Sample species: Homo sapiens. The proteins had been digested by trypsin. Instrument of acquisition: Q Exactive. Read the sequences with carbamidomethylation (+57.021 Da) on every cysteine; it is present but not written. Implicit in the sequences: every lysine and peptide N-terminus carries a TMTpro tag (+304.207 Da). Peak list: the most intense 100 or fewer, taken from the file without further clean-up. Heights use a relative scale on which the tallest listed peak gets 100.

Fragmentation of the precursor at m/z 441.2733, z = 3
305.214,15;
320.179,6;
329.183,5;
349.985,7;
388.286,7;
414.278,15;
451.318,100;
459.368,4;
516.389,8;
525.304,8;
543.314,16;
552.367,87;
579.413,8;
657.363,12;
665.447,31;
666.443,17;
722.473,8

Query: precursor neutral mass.
The expression (m/z − 1.00728) × 3 evaluates to 1320.798 Da.

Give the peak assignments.
* 451.318 = y1 +K
* 552.367 = y2 +T
* 665.447 = y3 +L
* 722.473 = y4 +G
* 657.363 = b4
* 329.183 = b4^2
* 320.179 = b4-H2O^2
* 414.278 = a1
* 305.214 = cleaved tag

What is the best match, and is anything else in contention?
  HSAGLTK [95%]